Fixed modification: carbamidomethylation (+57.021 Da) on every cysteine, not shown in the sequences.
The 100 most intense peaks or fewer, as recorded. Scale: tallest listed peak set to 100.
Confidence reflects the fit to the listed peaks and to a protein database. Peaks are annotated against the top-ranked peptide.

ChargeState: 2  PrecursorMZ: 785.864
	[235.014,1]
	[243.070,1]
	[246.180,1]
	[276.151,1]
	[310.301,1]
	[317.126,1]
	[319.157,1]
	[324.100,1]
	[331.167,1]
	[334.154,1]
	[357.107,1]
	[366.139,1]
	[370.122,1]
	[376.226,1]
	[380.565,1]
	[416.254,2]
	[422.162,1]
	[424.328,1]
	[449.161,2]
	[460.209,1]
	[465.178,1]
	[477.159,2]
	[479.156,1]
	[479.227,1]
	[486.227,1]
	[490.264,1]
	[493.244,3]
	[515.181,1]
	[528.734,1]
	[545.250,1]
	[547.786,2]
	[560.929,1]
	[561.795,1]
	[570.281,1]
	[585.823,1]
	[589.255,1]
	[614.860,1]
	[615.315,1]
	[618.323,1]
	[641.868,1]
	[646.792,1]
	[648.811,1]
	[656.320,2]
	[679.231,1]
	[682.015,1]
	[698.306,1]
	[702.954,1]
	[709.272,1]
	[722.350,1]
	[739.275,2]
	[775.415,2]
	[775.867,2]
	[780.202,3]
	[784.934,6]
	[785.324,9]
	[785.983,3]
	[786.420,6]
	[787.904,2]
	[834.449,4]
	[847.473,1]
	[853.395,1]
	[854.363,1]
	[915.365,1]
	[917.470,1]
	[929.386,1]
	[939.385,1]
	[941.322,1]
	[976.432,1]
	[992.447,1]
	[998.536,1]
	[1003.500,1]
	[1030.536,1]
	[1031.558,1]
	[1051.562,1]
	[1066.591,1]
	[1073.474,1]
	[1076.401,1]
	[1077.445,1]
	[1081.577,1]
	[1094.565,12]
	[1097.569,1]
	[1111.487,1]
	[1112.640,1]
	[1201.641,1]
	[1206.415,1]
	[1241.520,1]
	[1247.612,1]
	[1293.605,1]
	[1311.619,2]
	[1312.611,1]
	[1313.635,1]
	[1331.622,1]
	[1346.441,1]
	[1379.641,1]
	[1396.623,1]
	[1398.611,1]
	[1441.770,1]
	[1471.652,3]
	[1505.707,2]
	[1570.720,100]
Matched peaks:
- 834.45: y6
- 1094.57: y8
- 547.79: y8^2
- 1311.62: y10
- 1471.65: y11
- 317.13: b3
- 477.16: b4
- 941.32: b8
- 1247.61: y10-64
- 449.16: a4
- 1570.72: p
Likeliest peptide: VCGCPYGM[Oxidation]K[hydroxyisobutyryl]LQR
Certainty: very weak, 35%
Precursor neutral mass: 1569.713 Da

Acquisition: The sample comes from Mus musculus. Experimental condition: material: kidney. Enzyme: trypsin. MS/MS acquired on timsTOF Pro. Where isotope peaks gave a fragment's charge, it was converted to its singly charged m/z.